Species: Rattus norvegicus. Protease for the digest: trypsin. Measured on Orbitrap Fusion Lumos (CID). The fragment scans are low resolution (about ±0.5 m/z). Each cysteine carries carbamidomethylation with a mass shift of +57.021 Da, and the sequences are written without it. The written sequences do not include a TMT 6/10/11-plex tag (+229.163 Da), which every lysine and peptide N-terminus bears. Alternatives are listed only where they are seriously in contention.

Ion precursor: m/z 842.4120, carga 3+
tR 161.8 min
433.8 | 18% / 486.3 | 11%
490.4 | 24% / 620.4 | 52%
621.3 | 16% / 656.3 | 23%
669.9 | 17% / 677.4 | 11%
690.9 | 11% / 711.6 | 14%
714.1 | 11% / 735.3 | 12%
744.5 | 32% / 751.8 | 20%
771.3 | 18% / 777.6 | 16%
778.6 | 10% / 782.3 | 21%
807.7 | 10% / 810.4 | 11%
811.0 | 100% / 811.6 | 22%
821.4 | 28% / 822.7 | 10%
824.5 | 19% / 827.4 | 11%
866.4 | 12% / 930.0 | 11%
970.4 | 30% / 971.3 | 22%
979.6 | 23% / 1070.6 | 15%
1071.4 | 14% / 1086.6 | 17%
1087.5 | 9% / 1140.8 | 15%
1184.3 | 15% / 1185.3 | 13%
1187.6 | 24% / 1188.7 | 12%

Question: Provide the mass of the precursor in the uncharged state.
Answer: Taking the proton mass 1.00728 off the m/z and then multiplying by 3 gives 2524.214 Da.

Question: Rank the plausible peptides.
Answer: HQQGWLMEVTDSLDHCIAR 0.99

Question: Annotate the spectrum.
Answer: 620.4 b8++, 821.4 b12++ or y14-H2O++, 1187.6 y10, 490.4 b6++, 979.6 b6, 656.3 y5, 433.8 b5++, 771.3 y6, 1086.6 y9, 669.9 b9++ or b15+++, 1140.8 b17++, 866.4 b5, 1188.7 y10 M+1, 486.3 y8++, 1087.5 y9 M+1

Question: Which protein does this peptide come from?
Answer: Urocanate hydratase (Uroc1, D3ZIC2), residues 281 to 299.

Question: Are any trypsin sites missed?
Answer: No.

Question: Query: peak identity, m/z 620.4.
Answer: m/z 620.4 is due to b8++, that is, the first 8 residues (HQQGWLME), charge 2+.

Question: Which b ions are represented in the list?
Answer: b5, b6, b8 and b17.